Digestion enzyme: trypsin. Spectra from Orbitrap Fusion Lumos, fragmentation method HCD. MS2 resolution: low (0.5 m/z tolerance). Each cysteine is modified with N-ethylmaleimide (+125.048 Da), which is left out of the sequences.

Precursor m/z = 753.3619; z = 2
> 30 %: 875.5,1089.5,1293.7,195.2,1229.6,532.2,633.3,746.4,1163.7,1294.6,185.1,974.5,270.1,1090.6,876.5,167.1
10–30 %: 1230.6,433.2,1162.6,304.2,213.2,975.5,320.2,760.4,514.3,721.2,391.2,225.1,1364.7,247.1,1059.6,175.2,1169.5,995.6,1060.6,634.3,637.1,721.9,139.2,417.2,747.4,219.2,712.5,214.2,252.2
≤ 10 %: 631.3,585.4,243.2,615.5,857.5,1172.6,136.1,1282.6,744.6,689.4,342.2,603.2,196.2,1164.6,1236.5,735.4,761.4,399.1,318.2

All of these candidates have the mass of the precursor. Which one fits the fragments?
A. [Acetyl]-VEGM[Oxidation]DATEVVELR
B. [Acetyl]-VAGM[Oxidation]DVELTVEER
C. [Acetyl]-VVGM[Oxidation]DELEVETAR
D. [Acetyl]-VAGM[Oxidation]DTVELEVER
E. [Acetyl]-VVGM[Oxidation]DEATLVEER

Pick B, [Acetyl]-VAGM[Oxidation]DVELTVEER.

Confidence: fairly confident, 85%
Peak assignments: 175.2 = y1, 185.1 = a2, 195.2 = b2-H2O, 213.2 = b2, 252.2 = b3-H2O, 270.1 = b3, 304.2 = y2, 399.1 = b4-H2O, 417.2 = b4, 433.2 = y3, 514.3 = b5-H2O or y4-H2O, 532.2 = b5, 603.2 = a6, 631.3 = b6, 633.3 = y5, 634.3 = y5 13C, 744.6 = p-H2O^2+, 746.4 = y6, 747.4 = y6 13C, 760.4 = b7, 761.4 = b7 13C, 857.5 = y7-H2O, 875.5 = y7, 876.5 = y7 13C, 974.5 = y8, 975.5 = y8 13C, 1089.5 = y9, 1090.6 = y9 13C, 1236.5 = y10, 1293.7 = y11, 1294.6 = y11 13C, 1364.7 = y12